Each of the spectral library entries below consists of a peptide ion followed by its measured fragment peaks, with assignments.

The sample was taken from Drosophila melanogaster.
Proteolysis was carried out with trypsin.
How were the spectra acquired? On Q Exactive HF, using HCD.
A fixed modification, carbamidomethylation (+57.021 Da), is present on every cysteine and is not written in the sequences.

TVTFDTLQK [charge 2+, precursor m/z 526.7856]
mass_to_charge=73.085 y=0.029
mass_to_charge=74.061 y=0.064 id=a1
mass_to_charge=84.045 y=0.082 id=Imm-Q-NH3
mass_to_charge=84.082 y=0.098 id=Imm-K-NH3
mass_to_charge=86.097 y=0.393 id=Imm-L/I
mass_to_charge=101.072 y=0.143 id=Imm-Q
mass_to_charge=110.072 y=0.108
mass_to_charge=112.112 y=0.019
mass_to_charge=120.081 y=0.079 id=Imm-F
mass_to_charge=126.200 y=0.017
mass_to_charge=128.107 y=0.050
mass_to_charge=129.102 y=0.145 id=y1-H2O
mass_to_charge=130.087 y=0.083 id=y1-NH3
mass_to_charge=136.076 y=0.207
mass_to_charge=138.092 y=0.021
mass_to_charge=147.113 y=0.161 id=y1
mass_to_charge=153.066 y=0.049
mass_to_charge=154.097 y=0.028
mass_to_charge=155.080 y=0.017
mass_to_charge=155.117 y=0.026
mass_to_charge=157.096 y=0.025
mass_to_charge=169.133 y=0.026
mass_to_charge=173.129 y=1.000 id=a2
mass_to_charge=175.119 y=0.094
mass_to_charge=182.092 y=0.020
mass_to_charge=183.149 y=0.093
mass_to_charge=185.092 y=0.029
mass_to_charge=187.145 y=0.021
mass_to_charge=197.129 y=0.026
mass_to_charge=198.087 y=0.021
mass_to_charge=199.181 y=0.022
mass_to_charge=201.123 y=0.227 id=b2
mass_to_charge=211.144 y=0.057
mass_to_charge=219.280 y=0.043
mass_to_charge=219.306 y=0.236
mass_to_charge=221.128 y=0.094 id=int TF-CO
mass_to_charge=242.149 y=0.017 id=int LQ
mass_to_charge=246.127 y=0.122
mass_to_charge=247.107 y=0.138
mass_to_charge=249.123 y=0.028 id=int TF
mass_to_charge=252.133 y=0.054
mass_to_charge=257.161 y=0.047 id=y2-H2O
mass_to_charge=258.144 y=0.072 id=y2-NH3
mass_to_charge=274.120 y=0.019
mass_to_charge=275.101 y=0.022
mass_to_charge=275.172 y=0.047 id=y2
mass_to_charge=298.177 y=0.040
mass_to_charge=332.190 y=0.020
mass_to_charge=364.149 y=0.027 id=int TFD
mass_to_charge=388.254 y=0.028 id=y3
mass_to_charge=395.178 y=0.019
mass_to_charge=398.219 y=0.018
mass_to_charge=489.302 y=0.070 id=y4
mass_to_charge=516.312 y=0.023
mass_to_charge=516.777 y=0.025
mass_to_charge=573.368 y=0.059
mass_to_charge=604.327 y=0.086 id=y5
mass_to_charge=615.380 y=0.020
mass_to_charge=688.406 y=0.020
mass_to_charge=739.461 y=0.017
mass_to_charge=751.399 y=0.064 id=y6
mass_to_charge=778.440 y=0.018
mass_to_charge=851.459 y=0.026
mass_to_charge=852.449 y=0.271 id=y7
Reliability: firm

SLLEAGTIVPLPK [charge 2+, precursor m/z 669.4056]
mass_to_charge=102.055 y=0.056 id=Imm-E
mass_to_charge=110.072 y=0.254
mass_to_charge=120.081 y=0.640
mass_to_charge=129.102 y=0.178 id=y1-H2O
mass_to_charge=136.076 y=0.173
mass_to_charge=147.112 y=0.057 id=y1
mass_to_charge=155.118 y=0.116
mass_to_charge=159.077 y=0.186 id=int GT
mass_to_charge=159.113 y=0.295
mass_to_charge=173.129 y=1.000 id=a2
mass_to_charge=175.119 y=0.195
mass_to_charge=183.112 y=0.090 id=b2-H2O
mass_to_charge=187.071 y=0.146
mass_to_charge=187.107 y=0.188
mass_to_charge=200.140 y=0.599
mass_to_charge=201.088 y=0.042 id=int EA
mass_to_charge=201.124 y=0.899 id=b2
mass_to_charge=215.139 y=0.221 id=int TI
mass_to_charge=219.150 y=0.064
mass_to_charge=226.156 y=0.114 id=y2-H2O
mass_to_charge=228.135 y=0.121
mass_to_charge=229.118 y=0.063
mass_to_charge=243.134 y=0.346 id=int LE
mass_to_charge=244.165 y=0.836 id=y2
mass_to_charge=254.149 y=0.096
mass_to_charge=274.254 y=0.052
mass_to_charge=276.166 y=0.059
mass_to_charge=296.196 y=0.045 id=b3-H2O
mass_to_charge=314.171 y=0.119 id=int LEA
mass_to_charge=314.208 y=0.198 id=b3
mass_to_charge=316.114 y=0.205
mass_to_charge=316.152 y=0.049
mass_to_charge=325.187 y=0.052
mass_to_charge=349.169 y=0.043
mass_to_charge=359.027 y=0.047
mass_to_charge=371.231 y=0.044 id=int GTIV
mass_to_charge=383.193 y=0.044
mass_to_charge=439.284 y=0.056 id=y9-H2O++
mass_to_charge=443.248 y=0.047 id=b4
mass_to_charge=454.236 y=0.059
mass_to_charge=454.302 y=0.863 id=y4
mass_to_charge=553.374 y=0.230 id=y5
mass_to_charge=650.363 y=0.055
mass_to_charge=666.462 y=0.043 id=y6
mass_to_charge=767.505 y=0.047 id=y7
mass_to_charge=779.406 y=0.283
mass_to_charge=809.403 y=0.043
mass_to_charge=824.527 y=0.368 id=y8
mass_to_charge=831.442 y=0.050
mass_to_charge=832.459 y=0.134
mass_to_charge=886.508 y=0.095
mass_to_charge=887.499 y=0.121
mass_to_charge=892.486 y=0.196
mass_to_charge=895.575 y=0.357
mass_to_charge=961.501 y=0.115
mass_to_charge=965.447 y=0.043
mass_to_charge=966.467 y=0.054
mass_to_charge=1023.524 y=0.131
mass_to_charge=1024.604 y=0.230 id=y10
mass_to_charge=1037.511 y=0.143
mass_to_charge=1108.575 y=0.237
mass_to_charge=1109.574 y=0.288
mass_to_charge=1137.687 y=0.114 id=y11
mass_to_charge=1150.598 y=0.045
Reliability: firm